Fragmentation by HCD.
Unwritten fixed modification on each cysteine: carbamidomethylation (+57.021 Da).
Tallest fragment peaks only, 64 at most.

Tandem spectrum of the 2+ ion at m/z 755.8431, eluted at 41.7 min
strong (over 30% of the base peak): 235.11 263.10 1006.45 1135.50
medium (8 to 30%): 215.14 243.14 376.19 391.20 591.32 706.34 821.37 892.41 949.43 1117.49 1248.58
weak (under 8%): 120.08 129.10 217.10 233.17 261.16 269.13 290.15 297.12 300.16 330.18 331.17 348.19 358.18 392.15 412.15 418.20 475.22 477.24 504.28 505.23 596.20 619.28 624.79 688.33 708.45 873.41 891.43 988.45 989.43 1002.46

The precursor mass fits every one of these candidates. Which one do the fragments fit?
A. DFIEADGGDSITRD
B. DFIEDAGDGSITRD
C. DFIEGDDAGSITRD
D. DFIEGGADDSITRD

D. The matched b and y ions number 12 for A, 12 for B, 13 for C and 17 for D.

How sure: firm, 99%
Peak labels:
290.15,y2 +RD
391.20,y3 +T
504.28,y4 +I
591.32,y5 +S
706.34,y6 +D
821.37,y7 +D
892.41,y8 +A
949.43,y9 +G
475.22,y9++
1006.45,y10 +G
1135.50,y11 +E
1248.58,y12 +I
624.79,y12++
263.10,b2 +DF
376.19,b3 +I
505.23,b4 +E
619.28,b6 +GG
688.33,y6-H2O
988.45,y10-H2O
989.43,y10-NH3
1117.49,y11-H2O
358.18,b3-H2O
235.11,a2
348.19,a3
477.24,a4
215.14,int. IT
233.17,int. FI-CO
243.14,int. IE
261.16,int. FI
300.16,int. IEG
120.08,imm F